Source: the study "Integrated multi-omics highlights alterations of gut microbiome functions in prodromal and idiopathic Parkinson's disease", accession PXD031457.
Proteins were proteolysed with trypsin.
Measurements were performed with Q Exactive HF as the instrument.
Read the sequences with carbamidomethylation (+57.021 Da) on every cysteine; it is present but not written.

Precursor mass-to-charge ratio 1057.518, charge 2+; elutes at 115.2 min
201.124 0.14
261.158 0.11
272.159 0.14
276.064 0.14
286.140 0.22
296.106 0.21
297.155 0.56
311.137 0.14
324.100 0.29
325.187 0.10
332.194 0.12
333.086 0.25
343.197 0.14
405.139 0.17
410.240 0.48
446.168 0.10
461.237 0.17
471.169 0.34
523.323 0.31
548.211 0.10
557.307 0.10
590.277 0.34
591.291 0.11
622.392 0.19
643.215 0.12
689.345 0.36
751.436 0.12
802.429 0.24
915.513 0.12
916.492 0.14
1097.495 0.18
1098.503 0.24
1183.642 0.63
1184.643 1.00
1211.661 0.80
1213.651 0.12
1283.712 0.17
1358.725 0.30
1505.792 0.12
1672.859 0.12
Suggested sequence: IGDCYFFPAQIIVEENAK
Probability: 99%
Modifications: only the fixed ones
Cleavages seen: 11 of 17
Measured neutral mass: 2113.021 Da
Order taken from the database: I1-D3, P8-Q10, N16-K18
Fragment assignments:
1211.661 y11
297.155 internal-PAQ
410.240 internal-PAQI
689.345 y6
471.169 internal-CYF
590.277 y5
523.323 internal-PAQII
1358.725 y12
333.086 internal-GDC
802.429 y7
286.140 b3
622.392 internal-PAQIIV
461.237 y4
201.124 y2-NH3
915.513 y8
332.194 y3
1505.792 y13
446.168 b4